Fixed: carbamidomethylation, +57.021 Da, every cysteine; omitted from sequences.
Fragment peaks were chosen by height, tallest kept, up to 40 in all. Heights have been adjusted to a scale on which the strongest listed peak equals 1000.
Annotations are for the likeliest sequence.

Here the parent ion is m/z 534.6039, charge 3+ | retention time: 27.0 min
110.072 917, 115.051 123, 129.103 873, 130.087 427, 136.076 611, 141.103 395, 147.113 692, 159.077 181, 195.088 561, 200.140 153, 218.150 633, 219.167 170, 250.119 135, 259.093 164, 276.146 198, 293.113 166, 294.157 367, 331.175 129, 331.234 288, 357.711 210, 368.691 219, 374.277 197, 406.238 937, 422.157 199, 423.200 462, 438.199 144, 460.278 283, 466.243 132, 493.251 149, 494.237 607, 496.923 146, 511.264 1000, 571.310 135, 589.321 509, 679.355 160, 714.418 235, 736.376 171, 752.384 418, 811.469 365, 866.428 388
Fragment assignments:
* 110.072 = immonium H
* 129.103 = y1-H2O
* 130.087 = y1-NH3
* 136.076 = immonium Y
* 147.113 = y1
* 195.088 = b2
* 200.140 = y2-H2O
* 218.150 = y2
* 259.093 = int. EE
* 276.146 = b3-H2O
* 293.113 = int. YE
* 294.157 = b3
* 331.234 = y3
* 368.691 = b6^2
* 422.157 = int. YEE
* 423.200 = b4
* 460.278 = y4
* 466.243 = a5
* 494.237 = b5
* 571.310 = y5-H2O
* 589.321 = y5
* 736.376 = b6
* 752.384 = y6
* 866.428 = y7
Suggested sequence: HGVEAK[+114.0429]NYEEIAK (confidence 99%)
Modified residues: a diglycine remnant of ubiquitin on K6
Calculated mass: 1600.7845 Da
Mass error: +3.3 ppm
Share of listed intensity explained: 67%
Bonds covered: 11 of 12
Organism: Homo sapiens
Precursor neutral mass: 1600.790 Da
Order taken from the database: H1-G2

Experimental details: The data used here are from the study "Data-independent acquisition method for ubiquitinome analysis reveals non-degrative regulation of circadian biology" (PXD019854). This one is from Homo sapiens. Lysis in SDC buffer, reduction/alkylation, trypsin/LysC digestion; basic reversed-phase fractionation into 96 fractions concatenated into pools; K-ε-GG antibody diGly enrichment; nanoLC (50 cm C18) on Q Exactive HF-X, DDA Top12 HCD for library. Sample conditions: strain: U2OS; material: cells; treatment: MG132 (proteasome inhibitor); dose: 10 µM; time: 4 h; medium: DMEM with 10% fetal bovine serum; extract: diGly (K-ε-GG) antibody enrichment; fraction: pool P2. The proteins had been digested by trypsin. The experiment used HCD for fragmentation.